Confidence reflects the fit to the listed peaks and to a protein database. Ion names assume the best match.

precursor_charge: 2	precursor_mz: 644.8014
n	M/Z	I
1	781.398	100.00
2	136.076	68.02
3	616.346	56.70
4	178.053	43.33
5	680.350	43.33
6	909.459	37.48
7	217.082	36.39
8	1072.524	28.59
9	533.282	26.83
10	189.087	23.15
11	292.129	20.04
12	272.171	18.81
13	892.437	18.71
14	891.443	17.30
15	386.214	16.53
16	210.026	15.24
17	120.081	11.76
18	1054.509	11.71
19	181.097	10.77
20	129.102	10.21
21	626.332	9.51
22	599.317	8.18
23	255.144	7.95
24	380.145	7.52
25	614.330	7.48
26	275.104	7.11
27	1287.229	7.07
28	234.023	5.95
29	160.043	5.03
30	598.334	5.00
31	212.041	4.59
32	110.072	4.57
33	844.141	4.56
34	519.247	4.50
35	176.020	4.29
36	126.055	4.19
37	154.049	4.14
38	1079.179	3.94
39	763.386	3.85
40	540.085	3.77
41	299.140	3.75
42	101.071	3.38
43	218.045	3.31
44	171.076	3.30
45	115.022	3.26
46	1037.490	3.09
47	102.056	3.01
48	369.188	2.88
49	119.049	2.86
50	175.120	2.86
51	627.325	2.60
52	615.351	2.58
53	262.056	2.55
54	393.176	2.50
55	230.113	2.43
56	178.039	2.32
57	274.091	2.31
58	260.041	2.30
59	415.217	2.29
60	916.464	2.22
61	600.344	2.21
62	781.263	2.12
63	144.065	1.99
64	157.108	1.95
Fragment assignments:
781.398: y(6)
136.076: imm Y
680.350: y(5)
909.459: y(7)
217.082: b(2)
1072.524: y(8)
533.282: y(4)
189.087: a(2)
292.129: internal YQ
272.171: y(2)
892.437: y(7)-NH3
891.443: y(7)-H2O
386.214: y(3)
120.081: imm F
1054.509: y(8)-H2O
255.144: y(2)-NH3
380.145: b(3)
763.386: y(6)-H2O
101.071: imm Q
102.056: imm E
369.188: y(3)-NH3
175.120: y(1)
393.176: internal YQT
230.113: internal QT
157.108: y(1)-H2O
Match: SEYQTFFNPR [99%]
PTMs: none | Molecular formula: C59H81N15O18 | Cleavages seen: 8 of 9 | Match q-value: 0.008 | Protein's organism: Homo sapiens | Observed mass: 1287.588 Da

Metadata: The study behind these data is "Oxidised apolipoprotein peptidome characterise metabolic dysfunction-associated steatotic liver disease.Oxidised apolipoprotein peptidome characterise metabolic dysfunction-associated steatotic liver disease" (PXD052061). In terms of species, the sample is from Homo sapiens. The sample: material: serum. A protease was not used on the sample before the peptides were measured. What were the spectra measured on? Q Exactive.